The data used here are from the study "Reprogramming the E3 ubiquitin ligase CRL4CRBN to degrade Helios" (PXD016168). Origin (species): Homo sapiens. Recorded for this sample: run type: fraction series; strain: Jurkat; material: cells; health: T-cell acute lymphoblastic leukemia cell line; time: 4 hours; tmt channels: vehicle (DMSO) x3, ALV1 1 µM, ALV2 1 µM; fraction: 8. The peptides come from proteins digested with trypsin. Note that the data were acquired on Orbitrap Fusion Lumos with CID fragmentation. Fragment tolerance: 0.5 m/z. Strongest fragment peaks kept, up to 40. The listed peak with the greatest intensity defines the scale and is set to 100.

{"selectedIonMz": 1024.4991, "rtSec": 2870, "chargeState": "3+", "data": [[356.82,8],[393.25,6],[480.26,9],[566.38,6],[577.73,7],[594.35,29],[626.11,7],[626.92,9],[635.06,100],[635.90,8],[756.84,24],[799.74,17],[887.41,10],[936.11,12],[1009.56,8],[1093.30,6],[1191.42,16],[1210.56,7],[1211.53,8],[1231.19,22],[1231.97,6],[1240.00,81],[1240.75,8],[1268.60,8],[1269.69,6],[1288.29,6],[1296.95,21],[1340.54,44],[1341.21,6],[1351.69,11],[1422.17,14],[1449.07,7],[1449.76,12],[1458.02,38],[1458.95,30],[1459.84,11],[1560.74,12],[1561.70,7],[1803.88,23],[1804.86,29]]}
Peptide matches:
  (+229.16)-YSNPPVQGEVMEGADNQGAGEQGRPVR - highly likely
Modified residues: a TMT 6/10/11-plex tag on the N-terminus; Theoretical neutral mass: 3070.4729 Da; Explained intensity: 68%; Cleavages seen: 11 of 26; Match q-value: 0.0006; From protein: Y-box-binding protein 1 (YBX1, P67809); Protein's organism: Homo sapiens; Termini: one end was not made by the enzyme
Ions assigned: 356.82: y_6^2; 393.25: b_1; 480.26: b_2; 577.73: y_11^2; 594.35: b_3; 635.06: y_12^2; 756.84: y_15^2; 887.41: b_6; 936.11: y_18^2; 1009.56: y_10-NH3; 1093.30: y_21^2; 1191.42: y_23^2; 1240.00: y_24^2; 1268.60: y_12; 1269.69: y_12 13C; 1296.95: y_25^2; 1340.54: y_26^2; 1449.07: b_26^2; 1560.74: b_12; 1561.70: b_12 13C; 1803.88: b_15; 1804.86: b_15 13C